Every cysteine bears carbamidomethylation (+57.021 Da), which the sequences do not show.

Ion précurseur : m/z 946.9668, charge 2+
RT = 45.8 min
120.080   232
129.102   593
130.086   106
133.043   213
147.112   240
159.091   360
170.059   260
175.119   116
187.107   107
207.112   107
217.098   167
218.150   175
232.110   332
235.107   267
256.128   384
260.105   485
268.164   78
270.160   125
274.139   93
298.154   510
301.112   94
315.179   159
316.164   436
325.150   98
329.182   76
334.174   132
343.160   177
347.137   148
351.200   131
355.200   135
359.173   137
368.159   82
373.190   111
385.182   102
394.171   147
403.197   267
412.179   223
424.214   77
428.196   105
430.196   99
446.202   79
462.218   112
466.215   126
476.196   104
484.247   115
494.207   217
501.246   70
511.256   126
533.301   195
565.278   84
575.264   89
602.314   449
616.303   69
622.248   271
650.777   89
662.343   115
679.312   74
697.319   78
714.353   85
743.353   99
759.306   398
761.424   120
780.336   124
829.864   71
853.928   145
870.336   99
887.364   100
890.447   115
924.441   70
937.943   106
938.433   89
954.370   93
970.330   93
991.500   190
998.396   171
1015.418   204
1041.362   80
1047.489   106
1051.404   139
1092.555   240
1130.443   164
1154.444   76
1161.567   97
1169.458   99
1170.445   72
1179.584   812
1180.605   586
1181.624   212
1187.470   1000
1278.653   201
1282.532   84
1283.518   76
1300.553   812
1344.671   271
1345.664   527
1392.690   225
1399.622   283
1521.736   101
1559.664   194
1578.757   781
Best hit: WKGENVSTTEVEGTLSR
Assignment confidence: 0.99
Mods: none | Elemental formula: C80H129N23O30 | Calculated monoisotopic mass: 1891.9276 Da | Precursor error: -4.5 ppm | Intensity explained: 27% | Bonds covered: 13 of 16 | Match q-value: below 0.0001 | Protein match: Long-chain fatty acid transport protein 4 (Slc27a4, Q91VE0) | Protein's organism: Mus musculus | Order taken from the database: G13-S16
Peak identities:
175.119  y1 +R
533.301  y5
662.343  y6 +E
761.424  y7 +V
890.447  y8 +E
991.500  y9 +T
1092.555  y10 +T
1179.584  y11 +S
1278.653  y12 +V
1392.690  y13 +N
1521.736  y14 +E
1578.757  y15 +G
853.928  y16++ +K
315.179  b2 +WK
501.246  b4 +GE
714.353  b6 +NV
616.303  b11++
1161.567  y11-H2O
298.154  b2-NH3
697.319  b6-NH3
1399.622  b13-H2O
301.112  int GEN
325.150  int ENV-H2O
343.160  int ENV
159.091  immonium W

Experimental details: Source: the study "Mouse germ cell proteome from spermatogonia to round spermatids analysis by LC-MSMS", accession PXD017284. The sample analysed here came from Mus musculus. The sample: material: male germ cells; fraction: fraction 1. The protein sample was treated with trypsin for digestion. Run on Q Exactive HF, fragmented with HCD.